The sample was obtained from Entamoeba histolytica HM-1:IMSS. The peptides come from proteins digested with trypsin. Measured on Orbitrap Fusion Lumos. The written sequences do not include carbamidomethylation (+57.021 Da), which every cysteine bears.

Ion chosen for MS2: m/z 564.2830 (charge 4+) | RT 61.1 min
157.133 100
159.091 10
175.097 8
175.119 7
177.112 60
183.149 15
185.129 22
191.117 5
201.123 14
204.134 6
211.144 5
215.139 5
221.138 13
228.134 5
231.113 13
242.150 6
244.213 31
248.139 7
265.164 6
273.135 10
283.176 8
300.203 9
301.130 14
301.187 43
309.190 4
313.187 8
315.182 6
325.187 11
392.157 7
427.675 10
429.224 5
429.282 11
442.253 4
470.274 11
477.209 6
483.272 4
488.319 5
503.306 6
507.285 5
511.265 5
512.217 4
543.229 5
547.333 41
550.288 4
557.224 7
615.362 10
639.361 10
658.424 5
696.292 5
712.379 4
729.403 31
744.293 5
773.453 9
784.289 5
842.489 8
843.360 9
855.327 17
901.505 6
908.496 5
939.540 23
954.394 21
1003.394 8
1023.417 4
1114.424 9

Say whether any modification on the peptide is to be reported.
No modification to report.

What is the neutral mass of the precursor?
2253.103 Da [(m/z − 1.00728) × 4].

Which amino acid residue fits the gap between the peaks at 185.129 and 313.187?
Measured gap 128.058 versus residue mass 128.059: a match to glutamine (Q).

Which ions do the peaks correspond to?
a2 at 157.133, imm W at 159.091, b2 at 185.129, y2 at 204.134, int. GAV at 228.134, y3-H2O at 283.176, y3 at 301.187, b3 at 313.187, int. PLN at 325.187, int. NWK at 429.224, y4 at 429.282, y8++ at 470.274, int. PLNW at 511.265, y9++ at 550.288, y5 at 615.362, int. PLNWK at 639.361, y6-NH3 at 712.379, y6 at 729.403, y7 at 842.489, y8 at 939.540

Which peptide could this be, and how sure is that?
  AIQFSDEHGAVCPLNWKPGK, 99%

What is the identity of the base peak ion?
It is a2 at m/z 157.133: the first 2 residues (AI), charge 1+, minus CO.

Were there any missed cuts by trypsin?
None present.

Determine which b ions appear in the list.
b2 and b3.